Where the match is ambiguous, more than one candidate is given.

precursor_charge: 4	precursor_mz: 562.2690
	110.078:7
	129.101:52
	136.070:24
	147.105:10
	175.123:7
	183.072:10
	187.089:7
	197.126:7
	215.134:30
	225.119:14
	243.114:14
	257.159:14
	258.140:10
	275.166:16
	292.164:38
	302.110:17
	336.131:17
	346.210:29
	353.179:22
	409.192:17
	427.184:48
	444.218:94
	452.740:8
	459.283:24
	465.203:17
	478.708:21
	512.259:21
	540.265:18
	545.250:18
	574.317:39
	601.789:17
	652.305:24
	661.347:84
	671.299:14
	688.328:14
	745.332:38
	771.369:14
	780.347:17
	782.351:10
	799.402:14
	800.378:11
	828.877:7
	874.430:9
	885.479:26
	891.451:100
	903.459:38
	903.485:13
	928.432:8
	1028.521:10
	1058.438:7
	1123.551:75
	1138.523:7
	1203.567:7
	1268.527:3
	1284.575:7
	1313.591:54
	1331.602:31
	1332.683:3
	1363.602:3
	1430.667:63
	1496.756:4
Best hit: YKPANNQVEC[Propionamide]HPYLNQEK
Confidence in the match: probable
Runners-up: -
PTMs: propionamide on C10
Molecular formula: C98H148N28O31S
Precursor mass error: -5.2 ppm
Explained intensity: 30%
Backbone bonds with an ion: 7 of 17
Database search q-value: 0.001
Protein's organism: Dicentrarchus labrax
Measured neutral mass: 2245.047 Da
Fragment annotation: y1-H2O 129.101 | b2 292.164 | y9 2+ 601.789 | y16 3+ 652.305 | b6 688.328 | y12-NH3 2+ 771.369 | y7-NH3 874.430 | y7 891.451 | y8 1028.521 | y10-H2O 1313.591 | y10 1331.602 | y11 1430.667

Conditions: The specimen is from Dicentrarchus labrax. The study tests how high pressure processing (600 MPa, 25 °C, 5 min) affects the quality and shelf life of European sea bass fillets stored at 2 °C, compared with unprocessed control fillets. Label-free SWATH-MS proteomics was run on pooled myofibrillar and sarcoplasmic protein extracts from control and processed fillets after short-term and long-term storage. Conditions of this sample: run type: pooled QC. Protease: trypsin. Instrument = TripleTOF 5600.